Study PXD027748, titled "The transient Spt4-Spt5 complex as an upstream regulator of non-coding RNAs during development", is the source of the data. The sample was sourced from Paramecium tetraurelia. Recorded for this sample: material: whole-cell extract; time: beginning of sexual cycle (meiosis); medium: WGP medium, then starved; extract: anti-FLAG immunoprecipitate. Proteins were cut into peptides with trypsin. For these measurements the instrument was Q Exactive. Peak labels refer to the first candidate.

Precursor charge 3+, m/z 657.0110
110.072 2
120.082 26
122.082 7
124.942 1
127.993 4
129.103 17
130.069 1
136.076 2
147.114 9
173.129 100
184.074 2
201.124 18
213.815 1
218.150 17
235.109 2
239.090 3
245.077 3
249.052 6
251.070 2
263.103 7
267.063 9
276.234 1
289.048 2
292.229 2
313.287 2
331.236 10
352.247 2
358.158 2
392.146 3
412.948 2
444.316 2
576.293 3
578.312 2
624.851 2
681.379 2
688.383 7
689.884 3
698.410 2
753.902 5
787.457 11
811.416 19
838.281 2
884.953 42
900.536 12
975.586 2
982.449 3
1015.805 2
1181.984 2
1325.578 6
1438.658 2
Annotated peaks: {"y1": 147.114, "y2": 218.150, "y3": 331.236, "y4": 444.316, "y6": 688.383, "y7": 787.457, "y8": 900.536, "y11++": 624.851, "y13++": 753.902, "y14++": 811.416, "y15++": 884.953, "b2": 201.124, "y1-H2O": 129.103, "a2": 173.129, "int. FD-CO": 235.109, "int. DE": 245.077, "int. FD": 263.103, "int. DEI": 358.158, "int. FDE": 392.146, "immonium F": 120.082, "immonium Y": 136.076}
Interpretation: SLFDEEGYKIVDEILAK, probability 99%
Modifications: none
Monoisotopic mass: 1968.0092 Da
Backbone bonds with an ion: 11 of 16
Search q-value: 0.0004
Order not fixed by the main ion series: S1-L2, G7-K9, D12-E13